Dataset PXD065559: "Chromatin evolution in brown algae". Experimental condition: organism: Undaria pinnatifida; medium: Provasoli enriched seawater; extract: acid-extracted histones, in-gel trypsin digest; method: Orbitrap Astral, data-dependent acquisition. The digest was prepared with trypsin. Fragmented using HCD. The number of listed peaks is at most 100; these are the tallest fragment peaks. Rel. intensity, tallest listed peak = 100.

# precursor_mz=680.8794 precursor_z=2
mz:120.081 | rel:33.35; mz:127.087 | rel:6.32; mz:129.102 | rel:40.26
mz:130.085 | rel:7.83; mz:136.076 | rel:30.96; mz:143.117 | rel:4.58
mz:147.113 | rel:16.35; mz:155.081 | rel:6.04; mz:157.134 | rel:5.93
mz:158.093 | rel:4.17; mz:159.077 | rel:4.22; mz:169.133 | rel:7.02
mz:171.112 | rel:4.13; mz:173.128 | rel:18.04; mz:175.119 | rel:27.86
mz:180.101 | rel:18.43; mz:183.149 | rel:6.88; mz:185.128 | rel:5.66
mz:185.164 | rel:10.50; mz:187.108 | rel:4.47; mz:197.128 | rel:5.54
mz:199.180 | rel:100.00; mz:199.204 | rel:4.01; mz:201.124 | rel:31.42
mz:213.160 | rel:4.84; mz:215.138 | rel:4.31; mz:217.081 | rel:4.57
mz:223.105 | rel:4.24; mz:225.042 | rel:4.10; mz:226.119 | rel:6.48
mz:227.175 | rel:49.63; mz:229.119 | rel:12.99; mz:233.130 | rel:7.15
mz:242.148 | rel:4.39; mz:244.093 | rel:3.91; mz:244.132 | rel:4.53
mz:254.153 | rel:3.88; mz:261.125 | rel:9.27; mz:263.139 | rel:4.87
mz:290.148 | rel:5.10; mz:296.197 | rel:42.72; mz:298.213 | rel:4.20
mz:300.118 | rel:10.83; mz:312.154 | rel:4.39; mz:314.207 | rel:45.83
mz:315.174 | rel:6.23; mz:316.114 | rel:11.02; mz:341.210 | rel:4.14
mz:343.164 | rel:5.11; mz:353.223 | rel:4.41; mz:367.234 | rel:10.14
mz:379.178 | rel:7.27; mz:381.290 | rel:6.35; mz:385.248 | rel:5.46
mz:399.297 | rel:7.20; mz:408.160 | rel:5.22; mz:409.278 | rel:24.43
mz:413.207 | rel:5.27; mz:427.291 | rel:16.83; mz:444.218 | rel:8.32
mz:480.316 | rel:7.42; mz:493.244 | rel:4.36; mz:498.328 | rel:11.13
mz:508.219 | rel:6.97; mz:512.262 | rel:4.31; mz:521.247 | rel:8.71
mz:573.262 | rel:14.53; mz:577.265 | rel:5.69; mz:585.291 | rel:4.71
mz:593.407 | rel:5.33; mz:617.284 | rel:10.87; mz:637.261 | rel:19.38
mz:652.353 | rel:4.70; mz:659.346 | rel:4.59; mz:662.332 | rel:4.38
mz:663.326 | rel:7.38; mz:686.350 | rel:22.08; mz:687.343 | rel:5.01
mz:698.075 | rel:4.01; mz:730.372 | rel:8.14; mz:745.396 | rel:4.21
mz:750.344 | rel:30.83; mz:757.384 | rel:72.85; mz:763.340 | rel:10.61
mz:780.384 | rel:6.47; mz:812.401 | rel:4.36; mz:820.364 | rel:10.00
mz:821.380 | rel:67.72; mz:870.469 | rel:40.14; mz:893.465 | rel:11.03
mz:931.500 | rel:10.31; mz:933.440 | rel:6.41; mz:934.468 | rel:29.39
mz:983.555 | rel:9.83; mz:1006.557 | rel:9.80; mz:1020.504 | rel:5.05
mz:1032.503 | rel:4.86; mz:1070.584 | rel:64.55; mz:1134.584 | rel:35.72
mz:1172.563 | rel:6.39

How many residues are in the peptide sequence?
12 residues in total.

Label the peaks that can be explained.
175.119 -> y1, 379.178 -> y3, 508.219 -> y4, 637.261 -> y5, 750.344 -> y6, 821.380 -> y7, 934.468 -> y8, 1134.584 -> y10, 227.175 -> b2, 314.207 -> b3, 427.291 -> b4, 158.093 -> y1-NH3, 444.218 -> y4-CH4SO, 573.262 -> y5-CH4SO, 686.350 -> y6-CH4SO, 757.384 -> y7-CH4SO, 870.469 -> y8-CH4SO, 983.555 -> y9-CH4SO, 1070.584 -> y10-CH4SO, 296.197 -> b3-H2O, 409.278 -> b4-H2O, 593.407 -> b6-H2O, 199.180 -> a2, 399.297 -> a4, 298.213 -> internal LIA, 316.114 -> internal EEG

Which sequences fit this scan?
  LISLIAIEEGM[Oxidation]R (prob. 0.99)

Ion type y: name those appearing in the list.
y1, y3, y4, y5, y6, y7, y8 and y10.

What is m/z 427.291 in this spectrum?
Identity of m/z 427.291: b4 - the first 4 residues (LISL), charge 1+.

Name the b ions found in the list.
b2, b3 and b4.